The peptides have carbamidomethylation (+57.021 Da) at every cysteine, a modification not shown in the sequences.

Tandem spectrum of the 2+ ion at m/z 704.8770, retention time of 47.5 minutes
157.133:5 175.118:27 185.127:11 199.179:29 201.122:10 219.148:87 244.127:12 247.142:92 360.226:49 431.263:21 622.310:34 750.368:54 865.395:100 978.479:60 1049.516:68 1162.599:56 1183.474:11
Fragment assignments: y1+ +R (175.118), y6+ (622.310), y7+ +Q (750.368), y8+ +D (865.395), y9+ +I (978.479), y10+ +A (1049.516), y11+ +L (1162.599), b2+ +FV (247.142), b3+ +L (360.226), b4+ +A (431.263), a2+ (219.148), LA-CO internal (157.133), LA internal (185.127)
Peptide matches:
1. FVLAIDQGTTSTR (99%)
Theoretical neutral mass: 1407.7358 Da | Error: +2.6 ppm | Bonds covered: 7 of 12 | Observed mass: 1407.739 Da | Order taken from the database: F1-V2, G8-T12

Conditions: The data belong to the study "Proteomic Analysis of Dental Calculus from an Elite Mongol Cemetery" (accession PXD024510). The peptides come from proteins digested with trypsin. The peptides were measured on Q Exactive.